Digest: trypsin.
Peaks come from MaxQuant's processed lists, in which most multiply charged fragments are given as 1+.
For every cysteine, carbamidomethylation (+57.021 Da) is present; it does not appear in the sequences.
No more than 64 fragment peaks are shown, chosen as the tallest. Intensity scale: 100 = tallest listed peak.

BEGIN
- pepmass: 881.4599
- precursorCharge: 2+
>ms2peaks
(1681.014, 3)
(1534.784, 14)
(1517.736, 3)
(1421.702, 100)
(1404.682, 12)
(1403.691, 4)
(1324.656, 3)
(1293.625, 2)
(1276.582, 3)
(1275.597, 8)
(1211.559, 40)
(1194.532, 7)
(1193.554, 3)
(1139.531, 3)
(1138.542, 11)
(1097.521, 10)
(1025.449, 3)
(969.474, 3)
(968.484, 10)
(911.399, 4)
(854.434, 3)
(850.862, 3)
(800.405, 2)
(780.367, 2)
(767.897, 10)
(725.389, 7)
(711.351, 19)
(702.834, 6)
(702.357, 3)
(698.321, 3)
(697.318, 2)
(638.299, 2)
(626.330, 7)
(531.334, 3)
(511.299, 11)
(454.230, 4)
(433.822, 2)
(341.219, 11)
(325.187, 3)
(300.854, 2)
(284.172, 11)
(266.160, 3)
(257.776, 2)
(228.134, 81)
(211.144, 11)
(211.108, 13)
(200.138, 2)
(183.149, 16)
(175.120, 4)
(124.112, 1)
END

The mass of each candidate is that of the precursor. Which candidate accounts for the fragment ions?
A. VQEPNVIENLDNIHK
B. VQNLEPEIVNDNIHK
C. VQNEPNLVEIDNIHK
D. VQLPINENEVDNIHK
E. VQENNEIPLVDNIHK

D, which is VQLPINENEVDNIHK.

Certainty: 99%
Fragment matches: 183.149 [int(LP-CO)], 200.138 [a2], 211.108 [b2-NH3], 211.144 [int(LP)], 228.134 [b2], 266.160 [y2-H2O], 284.172 [y2], 325.187 [int(PIN)], 341.219 [b3], 454.230 [int(PINE)], 511.299 [y4], 626.330 [y5], 697.318 [int(PINENE)], 702.357 [y12-H2O 2+], 702.834 [y12-NH3 2+], 711.351 [y12 2+], 725.389 [y6], 767.897 [y13 2+], 854.434 [y7], 968.484 [y8], 1097.521 [y9], 1193.554 [y10-H2O], 1194.532 [y10-NH3], 1211.559 [y10], 1324.656 [y11], 1403.691 [y12-H2O], 1404.682 [y12-NH3], 1421.702 [y12], 1534.784 [y13]